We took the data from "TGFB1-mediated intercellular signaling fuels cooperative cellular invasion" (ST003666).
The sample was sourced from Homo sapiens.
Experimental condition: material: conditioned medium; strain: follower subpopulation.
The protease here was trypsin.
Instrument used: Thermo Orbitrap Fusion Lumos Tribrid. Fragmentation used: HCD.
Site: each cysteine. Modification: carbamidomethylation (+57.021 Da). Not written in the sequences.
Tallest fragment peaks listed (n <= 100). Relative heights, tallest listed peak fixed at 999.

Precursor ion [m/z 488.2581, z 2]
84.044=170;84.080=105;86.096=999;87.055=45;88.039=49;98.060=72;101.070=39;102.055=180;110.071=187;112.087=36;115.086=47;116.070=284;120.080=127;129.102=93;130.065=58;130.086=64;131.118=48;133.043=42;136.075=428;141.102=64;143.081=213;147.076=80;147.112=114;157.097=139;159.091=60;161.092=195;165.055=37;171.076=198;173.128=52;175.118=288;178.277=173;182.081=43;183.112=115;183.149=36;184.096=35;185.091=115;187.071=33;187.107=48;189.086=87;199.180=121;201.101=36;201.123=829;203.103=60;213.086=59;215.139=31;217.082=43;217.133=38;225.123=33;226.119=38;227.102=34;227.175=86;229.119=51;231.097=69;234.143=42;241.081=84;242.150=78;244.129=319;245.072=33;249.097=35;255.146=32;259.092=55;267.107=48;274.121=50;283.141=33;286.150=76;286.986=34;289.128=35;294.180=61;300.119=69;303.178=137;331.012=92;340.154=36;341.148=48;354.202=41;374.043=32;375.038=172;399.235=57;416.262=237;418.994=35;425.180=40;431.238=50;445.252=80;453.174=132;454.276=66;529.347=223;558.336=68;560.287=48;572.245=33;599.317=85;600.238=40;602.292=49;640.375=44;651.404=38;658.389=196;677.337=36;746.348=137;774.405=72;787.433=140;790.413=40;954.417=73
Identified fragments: y1 +R (175.118) | y2 +Q (303.178) | y3 +I (416.262) | y4 +I (529.347) | y5 +E (658.389) | y6 +E (787.433) | b2 +ST (189.086) | y2-NH3 (286.150) | y3-NH3 (399.235) | y5-H2O (640.375) | b2-H2O (171.076) | b3-H2O (300.119) | a2 (161.092) | Imm-E-H2O (84.044) | Imm-L/I (86.096) | Imm-Q (101.070) | Imm-E (102.055) | Imm-R-NH3 (112.087)
Candidate peptides:
1. STEEIIQR - 99%
Modified residues: none | Calculated mass: 974.5033 Da | Matched intensity: 32% | Cleavages seen: 6 of 7 | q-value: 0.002 | Organism: Homo sapiens | Precursor neutral mass: 974.502 Da | Peptide ends: one end was not made by the enzyme | Order taken from the database: S1-T2